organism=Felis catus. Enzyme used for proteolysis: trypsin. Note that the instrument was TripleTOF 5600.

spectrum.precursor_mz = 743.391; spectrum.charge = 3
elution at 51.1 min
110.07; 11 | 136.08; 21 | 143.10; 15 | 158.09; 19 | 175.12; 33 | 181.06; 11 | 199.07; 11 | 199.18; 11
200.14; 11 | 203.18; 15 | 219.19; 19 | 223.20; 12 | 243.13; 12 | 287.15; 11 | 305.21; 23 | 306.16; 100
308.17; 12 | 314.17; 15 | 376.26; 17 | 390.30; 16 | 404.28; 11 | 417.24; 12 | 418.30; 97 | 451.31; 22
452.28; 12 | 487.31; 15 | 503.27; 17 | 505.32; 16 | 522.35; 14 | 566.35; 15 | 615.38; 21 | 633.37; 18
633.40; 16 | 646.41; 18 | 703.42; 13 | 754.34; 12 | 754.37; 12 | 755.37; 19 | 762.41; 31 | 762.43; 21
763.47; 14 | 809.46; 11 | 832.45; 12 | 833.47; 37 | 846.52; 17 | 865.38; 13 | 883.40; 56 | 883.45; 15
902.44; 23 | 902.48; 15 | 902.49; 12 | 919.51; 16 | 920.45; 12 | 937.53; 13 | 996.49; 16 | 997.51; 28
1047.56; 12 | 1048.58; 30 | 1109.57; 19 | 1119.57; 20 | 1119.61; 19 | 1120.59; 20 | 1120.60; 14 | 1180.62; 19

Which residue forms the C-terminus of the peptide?
Arginine [R].

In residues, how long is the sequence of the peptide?
Its length is 17 residues.

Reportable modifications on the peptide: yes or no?
Affirmative: an iTRAQ 8-plex tag on the N-terminus.

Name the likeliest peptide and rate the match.
1. (+304.21)-LSQEASQALIEAYVDMR, probability 0.99

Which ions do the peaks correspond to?
175.12  y1
306.16  y2
754.37  y6
883.40  y7
996.49  y8
1109.57  y9
1180.62  y10
418.30  b1
633.40  b3
762.43  b4
833.47  b5
1048.58  b7
1119.61  b8
158.09  y1-17
865.38  y7-18
615.38  b3-18
902.49  b6-18
390.30  a1
243.13  IE internal
314.17  IEA internal
136.08  Imm-Y

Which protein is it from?
DNA replication licensing factor MCM4 (MCM4, A0ABI7XUZ6), residues 718 to 734.